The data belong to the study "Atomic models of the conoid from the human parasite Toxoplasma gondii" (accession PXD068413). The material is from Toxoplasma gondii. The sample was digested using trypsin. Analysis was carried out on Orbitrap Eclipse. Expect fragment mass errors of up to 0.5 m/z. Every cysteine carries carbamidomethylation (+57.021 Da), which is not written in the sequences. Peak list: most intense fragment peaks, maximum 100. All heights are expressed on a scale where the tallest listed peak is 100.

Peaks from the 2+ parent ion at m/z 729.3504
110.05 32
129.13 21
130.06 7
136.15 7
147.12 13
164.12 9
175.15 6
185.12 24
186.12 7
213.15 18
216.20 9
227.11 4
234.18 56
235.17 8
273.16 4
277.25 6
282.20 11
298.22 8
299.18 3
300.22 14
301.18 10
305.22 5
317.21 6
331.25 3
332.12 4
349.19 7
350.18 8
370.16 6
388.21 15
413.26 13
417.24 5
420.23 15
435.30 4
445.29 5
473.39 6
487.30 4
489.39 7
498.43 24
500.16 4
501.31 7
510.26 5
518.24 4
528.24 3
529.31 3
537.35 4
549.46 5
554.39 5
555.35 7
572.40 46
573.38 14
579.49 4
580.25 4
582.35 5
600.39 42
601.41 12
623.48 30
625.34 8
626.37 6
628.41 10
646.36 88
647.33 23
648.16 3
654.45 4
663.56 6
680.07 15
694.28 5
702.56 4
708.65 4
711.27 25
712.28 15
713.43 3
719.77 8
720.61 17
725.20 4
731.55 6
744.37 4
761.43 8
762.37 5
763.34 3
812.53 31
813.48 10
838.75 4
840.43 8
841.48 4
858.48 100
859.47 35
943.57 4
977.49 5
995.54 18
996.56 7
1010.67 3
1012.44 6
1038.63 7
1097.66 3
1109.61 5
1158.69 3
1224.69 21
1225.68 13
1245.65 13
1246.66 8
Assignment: VLSYHPDPEADSK
Confidence: 99%
Competing matches: none in contention
Modifications: none
Chemical formula: C64H96N16O23
Mass error: +1.9 ppm
Intensity explained: 71%
Backbone bonds with an ion: 12 of 12
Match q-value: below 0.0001
Organism: Toxoplasma gondii
Residues the ladder does not order: none
Peak annotations:
- y_8, 858.48
- y_6, 646.36
- y_2, 234.18
- a_5, 572.40
- b_5, 600.39
- y_8 13C, 859.47
- imm H, 110.05
- b_7, 812.53
- y_11^2, 623.48
- y_9^2, 498.43
- a_2, 185.12
- y_6 13C, 647.33
- b_11, 1224.69
- y_1-H2O, 129.13
- b_2, 213.15
- y_9, 995.54
- precursor-H2O^2, 720.61
- y_12^2, 680.07
- y_4, 420.23
- b_3, 300.22
- b_11 13C, 1225.68
- y_1, 147.12
- y_11, 1245.65
- b_5 13C, 601.41
- b_3-H2O, 282.20
- b_7 13C, 813.48
- y_6-H2O, 628.41
- y_2-H2O, 216.20
- y_11 13C, 1246.66
- y_7, 761.43
- y_8-H2O, 840.43
- y_3, 349.19
- y_9 13C, 996.56
- b_9, 1038.63
- imm Y, 136.15
- b_10, 1109.61
- y_9-H2O, 977.49
- y_7 13C, 762.37
- b_5-H2O, 582.35
- b_4-H2O, 445.29
- y_5, 549.46
- y_7-NH3, 744.37
- a_4, 435.30
- y_3-H2O, 331.25
- y_10, 1158.69